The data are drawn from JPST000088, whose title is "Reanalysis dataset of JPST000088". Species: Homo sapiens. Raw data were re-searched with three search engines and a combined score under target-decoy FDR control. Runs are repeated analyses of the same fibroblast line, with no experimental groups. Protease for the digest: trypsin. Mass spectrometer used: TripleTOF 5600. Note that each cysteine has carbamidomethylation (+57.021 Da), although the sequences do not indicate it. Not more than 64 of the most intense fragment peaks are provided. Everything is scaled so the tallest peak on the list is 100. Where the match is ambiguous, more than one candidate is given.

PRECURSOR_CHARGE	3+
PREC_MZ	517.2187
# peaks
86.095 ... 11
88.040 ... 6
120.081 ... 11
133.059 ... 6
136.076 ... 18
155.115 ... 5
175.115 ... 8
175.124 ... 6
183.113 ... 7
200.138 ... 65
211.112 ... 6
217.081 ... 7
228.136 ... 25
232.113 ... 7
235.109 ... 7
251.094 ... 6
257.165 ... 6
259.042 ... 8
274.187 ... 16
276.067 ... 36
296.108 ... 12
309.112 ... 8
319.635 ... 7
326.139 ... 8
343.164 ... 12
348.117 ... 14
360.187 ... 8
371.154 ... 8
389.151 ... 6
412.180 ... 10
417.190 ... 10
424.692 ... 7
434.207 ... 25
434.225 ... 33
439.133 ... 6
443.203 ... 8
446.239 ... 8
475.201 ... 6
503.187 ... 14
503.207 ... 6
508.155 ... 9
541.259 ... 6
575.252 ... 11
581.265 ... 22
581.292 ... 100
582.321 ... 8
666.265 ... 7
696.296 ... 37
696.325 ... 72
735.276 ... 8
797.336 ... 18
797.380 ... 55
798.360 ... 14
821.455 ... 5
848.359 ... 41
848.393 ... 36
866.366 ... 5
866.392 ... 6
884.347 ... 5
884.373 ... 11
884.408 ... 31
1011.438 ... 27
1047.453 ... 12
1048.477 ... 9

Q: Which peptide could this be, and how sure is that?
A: NIDCYSTDFCVR
Estimated confidence: 99%

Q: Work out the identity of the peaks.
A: 86.095 (imm L/I), 88.040 (imm D), 120.081 (imm F), 136.076 (imm Y), 175.124 (y1), 200.138 (a2), 211.112 (b2-17), 228.136 (b2), 257.165 (y2-17), 274.187 (y2), 276.067 (int. DC), 326.139 (b3-17), 343.164 (b3), 389.151 (int. IDC), 417.190 (y3-17), 434.225 (y3), 439.133 (int. DCY), 475.201 (a4), 503.187 (b4), 581.292 (y4), 666.265 (b5), 696.325 (y5), 735.276 (b6-18), 797.380 (y6), 866.392 (y7-18), 884.408 (y7), 1047.453 (y8)

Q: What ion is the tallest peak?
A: The ion y4 gives the peak at m/z 581.292; it corresponds to the last 4 residues (FCVR), charge 1+.

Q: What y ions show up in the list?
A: y1, y2, y3, y4, y5, y6, y7 and y8.

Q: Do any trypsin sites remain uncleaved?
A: None were missed.